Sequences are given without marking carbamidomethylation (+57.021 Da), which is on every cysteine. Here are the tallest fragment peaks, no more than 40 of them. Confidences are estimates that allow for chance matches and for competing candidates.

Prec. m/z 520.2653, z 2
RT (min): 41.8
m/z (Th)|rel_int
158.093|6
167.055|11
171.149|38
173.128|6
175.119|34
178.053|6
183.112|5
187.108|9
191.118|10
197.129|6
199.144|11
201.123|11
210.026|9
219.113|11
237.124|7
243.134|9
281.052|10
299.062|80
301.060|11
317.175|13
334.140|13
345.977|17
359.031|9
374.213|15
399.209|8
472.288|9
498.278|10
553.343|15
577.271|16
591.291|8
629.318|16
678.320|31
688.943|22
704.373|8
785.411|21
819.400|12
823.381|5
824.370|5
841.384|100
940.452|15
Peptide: VVYTSWER, 99%
Modifications: none; Molecular formula: C48H70N12O14; Theoretical neutral mass: 1038.5134 Da; Error: +2.5 ppm; Share of listed intensity explained: 39%; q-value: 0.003; Observed mass: 1038.516 Da
Annotated peaks:
841.384  y6+
171.149  a2+
175.119  y1+
678.320  y5+
577.271  y4+
940.452  y7+
199.144  b2+
158.093  y1-NH3+
823.381  y6-H2O+

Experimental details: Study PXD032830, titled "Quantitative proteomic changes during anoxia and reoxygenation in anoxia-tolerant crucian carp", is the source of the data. Sample conditions: organism: Carassius carassius. enzyme=trypsin. Spectrometer: Q Exactive.